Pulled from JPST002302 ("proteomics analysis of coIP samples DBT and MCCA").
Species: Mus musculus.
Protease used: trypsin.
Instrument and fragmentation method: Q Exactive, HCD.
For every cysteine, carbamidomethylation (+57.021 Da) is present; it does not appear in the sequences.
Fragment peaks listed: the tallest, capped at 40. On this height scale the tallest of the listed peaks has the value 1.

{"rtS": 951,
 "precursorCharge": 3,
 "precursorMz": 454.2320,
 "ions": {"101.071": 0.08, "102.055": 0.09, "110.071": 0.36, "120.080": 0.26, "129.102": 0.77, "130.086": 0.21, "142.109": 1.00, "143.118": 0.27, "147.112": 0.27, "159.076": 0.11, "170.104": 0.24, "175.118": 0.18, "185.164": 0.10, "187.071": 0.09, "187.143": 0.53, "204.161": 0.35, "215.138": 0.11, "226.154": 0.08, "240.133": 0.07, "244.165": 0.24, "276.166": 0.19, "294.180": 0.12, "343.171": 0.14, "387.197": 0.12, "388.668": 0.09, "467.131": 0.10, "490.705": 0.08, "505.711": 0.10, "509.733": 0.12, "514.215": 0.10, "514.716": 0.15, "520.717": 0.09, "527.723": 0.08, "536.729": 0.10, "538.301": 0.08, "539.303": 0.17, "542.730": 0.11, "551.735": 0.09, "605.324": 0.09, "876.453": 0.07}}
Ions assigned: {"147.112": "y1 +K", "244.165": "y2 +P", "388.668": "b7^2", "509.733": "b9^2 +LE", "129.102": "y1-18", "130.086": "y1-17", "226.154": "y2-18", "102.055": "Imm-E", "110.071": "Imm-H"}
Peptide: N[Deamidated]DHISAHLEVPK
Match confidence: 70%
Alternatives: none